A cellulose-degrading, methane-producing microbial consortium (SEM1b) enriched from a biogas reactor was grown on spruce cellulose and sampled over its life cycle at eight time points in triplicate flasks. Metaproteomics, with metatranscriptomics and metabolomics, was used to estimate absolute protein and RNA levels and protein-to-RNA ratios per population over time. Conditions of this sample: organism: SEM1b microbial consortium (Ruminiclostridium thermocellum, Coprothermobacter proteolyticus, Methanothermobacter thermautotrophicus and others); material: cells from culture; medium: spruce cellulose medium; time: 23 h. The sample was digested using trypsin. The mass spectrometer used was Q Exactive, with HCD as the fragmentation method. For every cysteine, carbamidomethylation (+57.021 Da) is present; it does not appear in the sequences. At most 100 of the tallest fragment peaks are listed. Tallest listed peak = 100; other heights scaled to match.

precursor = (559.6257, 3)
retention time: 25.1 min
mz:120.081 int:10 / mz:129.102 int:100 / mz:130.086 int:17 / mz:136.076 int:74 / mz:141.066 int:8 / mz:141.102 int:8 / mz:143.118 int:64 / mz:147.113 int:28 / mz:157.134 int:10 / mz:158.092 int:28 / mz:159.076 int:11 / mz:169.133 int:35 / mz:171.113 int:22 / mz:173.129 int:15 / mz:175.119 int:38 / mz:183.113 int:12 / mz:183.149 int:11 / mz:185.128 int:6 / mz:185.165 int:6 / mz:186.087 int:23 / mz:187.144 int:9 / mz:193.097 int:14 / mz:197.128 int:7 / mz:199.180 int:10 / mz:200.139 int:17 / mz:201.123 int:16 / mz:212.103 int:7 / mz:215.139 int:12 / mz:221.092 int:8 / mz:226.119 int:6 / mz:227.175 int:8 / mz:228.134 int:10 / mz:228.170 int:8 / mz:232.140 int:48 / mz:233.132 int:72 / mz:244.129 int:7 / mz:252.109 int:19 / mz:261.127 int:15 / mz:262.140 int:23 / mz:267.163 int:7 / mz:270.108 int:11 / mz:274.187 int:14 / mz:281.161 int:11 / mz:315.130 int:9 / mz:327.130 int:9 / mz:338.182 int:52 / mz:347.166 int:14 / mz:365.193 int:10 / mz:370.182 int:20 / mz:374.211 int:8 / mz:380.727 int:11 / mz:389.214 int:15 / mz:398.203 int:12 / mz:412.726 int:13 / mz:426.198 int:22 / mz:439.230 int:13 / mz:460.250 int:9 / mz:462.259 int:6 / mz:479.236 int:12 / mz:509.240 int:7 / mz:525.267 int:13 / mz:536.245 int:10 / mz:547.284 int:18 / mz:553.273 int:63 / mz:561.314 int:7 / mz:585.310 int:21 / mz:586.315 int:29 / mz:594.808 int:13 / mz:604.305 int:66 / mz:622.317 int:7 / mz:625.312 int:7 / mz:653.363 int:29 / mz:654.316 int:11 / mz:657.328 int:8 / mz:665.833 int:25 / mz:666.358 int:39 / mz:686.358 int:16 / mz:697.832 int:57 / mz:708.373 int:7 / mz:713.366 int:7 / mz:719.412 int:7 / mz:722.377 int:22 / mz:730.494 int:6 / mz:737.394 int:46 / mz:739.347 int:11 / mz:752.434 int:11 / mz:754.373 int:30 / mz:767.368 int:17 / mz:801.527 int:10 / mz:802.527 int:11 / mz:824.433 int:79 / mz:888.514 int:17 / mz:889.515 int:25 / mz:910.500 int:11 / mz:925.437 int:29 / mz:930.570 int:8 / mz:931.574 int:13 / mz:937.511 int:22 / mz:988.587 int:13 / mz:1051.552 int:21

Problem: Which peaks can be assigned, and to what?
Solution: 175.119 y1 | 232.140 y2 | 347.166 y3 | 460.250 y4 | 547.284 y5 | 604.305 y6 | 767.368 y7 | 925.437 y9 | 228.170 b2 | 653.363 b7 | 752.434 b8 | 910.500 b10 | 158.092 y1-NH3 | 183.113 b4-NH3^2 | 270.108 internal PGD | 327.130 internal PGDG | 426.198 internal PGDGV | 525.267 internal PGDGVV | 136.076 Imm-Y

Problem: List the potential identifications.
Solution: KVPGDGVVTGYGSIDGR
Conf.: 99%
Apparently also in the isolation window: M(+15.99)IINHNISALNTYR/3 at m/z 559.29, with 261.127 b2 | 338.182 y2 | 374.211 b3 | 439.230 y3 | 553.273 y4 | 625.312 b5 | 666.358 y5 | 737.394 y6 | 937.511 y8 | 1051.552 y9